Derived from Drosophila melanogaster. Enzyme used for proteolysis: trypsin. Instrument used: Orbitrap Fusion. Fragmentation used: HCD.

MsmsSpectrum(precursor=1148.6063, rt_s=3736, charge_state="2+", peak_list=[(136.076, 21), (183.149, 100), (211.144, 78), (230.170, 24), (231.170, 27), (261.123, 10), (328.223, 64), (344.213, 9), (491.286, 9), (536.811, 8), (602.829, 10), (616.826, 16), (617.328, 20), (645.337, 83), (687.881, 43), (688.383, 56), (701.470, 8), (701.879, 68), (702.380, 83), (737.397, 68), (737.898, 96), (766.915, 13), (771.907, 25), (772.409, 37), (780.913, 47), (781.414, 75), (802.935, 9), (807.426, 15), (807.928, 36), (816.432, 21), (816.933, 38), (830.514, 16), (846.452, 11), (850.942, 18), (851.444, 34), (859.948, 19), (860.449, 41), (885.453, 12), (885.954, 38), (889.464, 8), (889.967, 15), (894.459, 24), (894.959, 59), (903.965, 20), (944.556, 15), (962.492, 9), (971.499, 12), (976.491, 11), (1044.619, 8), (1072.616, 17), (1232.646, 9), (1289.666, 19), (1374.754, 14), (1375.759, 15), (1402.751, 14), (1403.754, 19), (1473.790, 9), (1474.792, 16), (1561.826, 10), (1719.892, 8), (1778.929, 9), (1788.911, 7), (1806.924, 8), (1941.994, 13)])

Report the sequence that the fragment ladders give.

Since the precursor at m/z 1148.6063 has charge 2+, its neutral mass is 2295.198 Da.

y series, C-terminal end first, starting from the mass of water plus a proton (19.018):
y2 231.170: +212.152 = tentatively L/I + V, order unknown
y3 328.223: +97.053 = P
y4 491.286: +163.063 = Y
y? 894.459: +403.173 = residues not identified by this step
Difference between MH+ and the last y ion: 1401.75 = residues not identified by this step

b series, read from the N-terminus, beginning at a proton (1.007):
b1 344.213: +343.206 = N with the terminal +229.16
b2 701.470: +357.257 = K(+229.16)
b3 830.514: +129.044 = E
b4 944.556: +114.042 = N
b5 1072.616: +128.060 = Q
b6 1232.646: +160.030 = C(+57.02)
b7 1289.666: +57.020 = G
b8 1402.751: +113.085 = L/I
b9 1473.790: +71.039 = A

Between the cleavages of b 1473.790 and y 491.286, by the precursor mass: 332.14 = residues not identified by this step

Together the steps give [TMT6plex]-NK[TMT6plex]ENQC[Carbamidomethyl]GLA[gap 332.14]YP[gap 212.152], with each open stretch written as its mass. L = Leu or Ile.

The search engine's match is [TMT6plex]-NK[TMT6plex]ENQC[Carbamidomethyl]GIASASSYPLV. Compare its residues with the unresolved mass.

- SASS: calculated 332.133, observed 332.14
- LV: calculated 212.152, observed 212.152
The whole peptide comes to 2295.193 Da, against 2295.198 measured.

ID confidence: 99%
Peak labels:
mz,ion
136.076,imm(Y)
183.149,int. PL-CO
211.144,int. PL
230.170,whole tag
231.170,y2
261.123,int. YP
328.223,y3
344.213,b1
491.286,y4
701.470,b2
701.879,b8^2
702.380,b8^2 M+1
737.397,b9^2
737.898,b9^2 M+1
771.907,b10-H2O^2
772.409,b10-H2O^2 M+1
780.913,b10^2
781.414,b10^2 M+1
807.426,b11-H2O^2
816.432,b11^2
816.933,b11^2 M+1
830.514,b3
850.942,b12-H2O^2
851.444,b12-H2O^2 M+1
859.948,b12^2
894.459,y9
944.556,b4
976.491,b14-NH3^2
1044.619,a5
1072.616,b5
1232.646,b6
1289.666,b7
1374.754,a8
1375.759,a8 M+1
1402.751,b8
1403.754,b8 M+1
1473.790,b9